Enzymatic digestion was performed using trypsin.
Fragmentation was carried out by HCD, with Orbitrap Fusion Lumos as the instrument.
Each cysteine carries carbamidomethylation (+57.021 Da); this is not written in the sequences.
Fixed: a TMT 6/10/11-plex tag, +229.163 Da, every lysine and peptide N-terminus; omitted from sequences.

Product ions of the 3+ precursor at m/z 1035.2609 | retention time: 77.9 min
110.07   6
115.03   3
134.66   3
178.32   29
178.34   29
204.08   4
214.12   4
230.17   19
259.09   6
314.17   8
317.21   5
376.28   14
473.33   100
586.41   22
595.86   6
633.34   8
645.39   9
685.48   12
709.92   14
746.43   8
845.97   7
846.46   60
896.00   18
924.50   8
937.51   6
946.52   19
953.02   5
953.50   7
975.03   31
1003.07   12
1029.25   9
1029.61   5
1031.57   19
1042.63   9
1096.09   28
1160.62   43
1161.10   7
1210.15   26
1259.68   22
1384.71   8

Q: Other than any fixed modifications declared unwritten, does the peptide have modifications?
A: No, there is none to report.

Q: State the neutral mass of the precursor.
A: 3102.761 Da; that is (m/z − 1.00728) times 3.

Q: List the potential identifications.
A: SGSATLSKVEGTDVTGIEEVVIPK
Estimated probability: 99%

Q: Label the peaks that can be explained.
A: 230.17: whole tag; 259.09: int(EE); 376.28: y1; 473.33: y2; 586.41: y3; 595.86: b8^2; 633.34: b5; 645.39: b9^2; 685.48: y4; 709.92: b10^2; 746.43: b6; 846.46: b13^2; 896.00: b14^2; 937.51: b15-H2O^2; 946.52: b15^2; 975.03: b16^2; 1029.25: p-H2O^3; 1031.57: b17^2; 1042.63: y7; 1096.09: b18^2; 1160.62: b19^2; 1210.15: b20^2; 1259.68: b21^2

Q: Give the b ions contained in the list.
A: b5, b6, b8, b9, b10, b13, b14, b15, b16, b17, b18, b19, b20 and b21.